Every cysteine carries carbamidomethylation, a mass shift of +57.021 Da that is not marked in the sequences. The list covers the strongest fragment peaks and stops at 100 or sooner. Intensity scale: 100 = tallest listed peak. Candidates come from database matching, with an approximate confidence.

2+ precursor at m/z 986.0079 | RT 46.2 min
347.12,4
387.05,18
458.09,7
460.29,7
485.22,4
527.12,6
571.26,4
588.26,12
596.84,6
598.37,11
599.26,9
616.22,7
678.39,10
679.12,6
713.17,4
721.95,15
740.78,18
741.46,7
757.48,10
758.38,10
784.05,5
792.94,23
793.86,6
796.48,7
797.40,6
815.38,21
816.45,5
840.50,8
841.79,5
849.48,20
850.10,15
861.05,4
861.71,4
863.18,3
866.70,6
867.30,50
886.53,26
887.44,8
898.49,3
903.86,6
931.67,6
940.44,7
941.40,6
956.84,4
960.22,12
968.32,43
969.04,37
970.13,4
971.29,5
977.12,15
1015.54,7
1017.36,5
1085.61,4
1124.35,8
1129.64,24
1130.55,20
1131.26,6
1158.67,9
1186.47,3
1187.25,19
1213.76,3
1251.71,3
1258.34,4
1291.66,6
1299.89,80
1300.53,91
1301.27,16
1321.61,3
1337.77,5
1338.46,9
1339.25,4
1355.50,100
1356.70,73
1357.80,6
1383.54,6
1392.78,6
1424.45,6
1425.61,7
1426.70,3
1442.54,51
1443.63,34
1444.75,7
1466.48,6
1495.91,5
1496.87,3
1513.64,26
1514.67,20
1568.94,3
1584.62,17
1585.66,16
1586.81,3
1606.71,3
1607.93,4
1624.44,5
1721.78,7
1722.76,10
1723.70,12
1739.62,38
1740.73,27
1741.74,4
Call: CLLAASPENEAGGLKLDGR - 99%
Mass error: +6.1 ppm
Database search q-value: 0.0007
Protein: RNA-binding protein 28 (RBM28, Q9NW13)
Location: 392-410
Organism: Homo sapiens
Precursor neutral mass: 1970.001 Da
Matched peaks:
347.12: y3
387.05: b3
458.09: b4
571.26: y5-NH3
588.26: y5
616.22: b6
678.39: y13^2
713.17: b7
721.95: y14^2
757.48: y15^2
758.38: y7
792.94: y16^2
815.38: y8
816.45: y8+i
840.50: y17-H2O^2
849.48: y17^2
886.53: y9
887.44: y9+i
977.12: parent-H2O^2
1015.54: y10
1129.64: y11
1130.55: y11+i
1338.46: y13-NH3
1355.50: y13
1356.70: y13+i
1383.54: b14
1425.61: y14-NH3
1426.70: y14-NH3+i
1442.54: y14
1443.63: y14+i
1513.64: y15
1514.67: y15+i
1584.62: y16
1585.66: y16+i
1606.71: b16-H2O
1721.78: b17-H2O
1722.76: b17-NH3
1723.70: b17-NH3+i
1739.62: b17
1740.73: b17+i

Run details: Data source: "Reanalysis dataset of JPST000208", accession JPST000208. Organism(s): Homo sapiens. Conditions of this sample: material: cultured cells; health: colorectal cancer; mixed cell lines: SW480 (non-metastatic) and SW620 (metastatic). Proteolytic enzyme: trypsin. Acquired on LTQ Orbitrap Velos. Low-resolution MS/MS; allow 0.5 m/z on fragment masses.